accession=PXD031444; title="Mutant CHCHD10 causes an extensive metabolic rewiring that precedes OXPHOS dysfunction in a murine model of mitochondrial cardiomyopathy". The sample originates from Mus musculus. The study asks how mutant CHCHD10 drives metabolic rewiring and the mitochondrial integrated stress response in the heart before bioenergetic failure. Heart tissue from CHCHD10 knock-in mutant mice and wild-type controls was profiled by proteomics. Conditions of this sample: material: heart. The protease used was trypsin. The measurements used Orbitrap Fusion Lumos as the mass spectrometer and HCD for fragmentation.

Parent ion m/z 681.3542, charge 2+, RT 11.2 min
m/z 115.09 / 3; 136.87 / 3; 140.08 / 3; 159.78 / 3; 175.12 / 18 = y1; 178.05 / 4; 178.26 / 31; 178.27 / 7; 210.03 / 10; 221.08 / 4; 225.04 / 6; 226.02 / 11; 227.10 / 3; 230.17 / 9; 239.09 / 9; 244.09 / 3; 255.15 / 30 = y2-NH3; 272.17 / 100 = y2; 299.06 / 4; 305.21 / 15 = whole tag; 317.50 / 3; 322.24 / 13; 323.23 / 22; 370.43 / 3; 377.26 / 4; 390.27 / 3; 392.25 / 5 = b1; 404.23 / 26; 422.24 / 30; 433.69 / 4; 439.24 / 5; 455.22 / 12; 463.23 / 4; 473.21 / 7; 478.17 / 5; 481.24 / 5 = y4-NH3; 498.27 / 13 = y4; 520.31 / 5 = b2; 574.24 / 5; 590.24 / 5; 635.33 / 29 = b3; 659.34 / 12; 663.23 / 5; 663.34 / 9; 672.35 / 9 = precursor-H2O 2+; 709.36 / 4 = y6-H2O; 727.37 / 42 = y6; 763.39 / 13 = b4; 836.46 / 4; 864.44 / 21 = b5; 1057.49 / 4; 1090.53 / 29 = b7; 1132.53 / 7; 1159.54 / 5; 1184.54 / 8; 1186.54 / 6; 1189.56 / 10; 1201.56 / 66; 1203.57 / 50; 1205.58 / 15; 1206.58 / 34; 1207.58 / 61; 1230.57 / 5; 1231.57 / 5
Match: [TMTpro]-SQDQTPEPR (near certain, 99%)
Modified residues: a TMTpro tag on the N-terminus | Chemical formula: C50[13C]7H93N15[15N]2O21 | Theoretical neutral mass: 1360.6907 Da | Explained intensity: 37% | Backbone bonds with an ion: 7 of 8 | Taxon: Mus musculus | Observed mass: 1360.694 Da | Order not fixed by the main ion series: P6-E7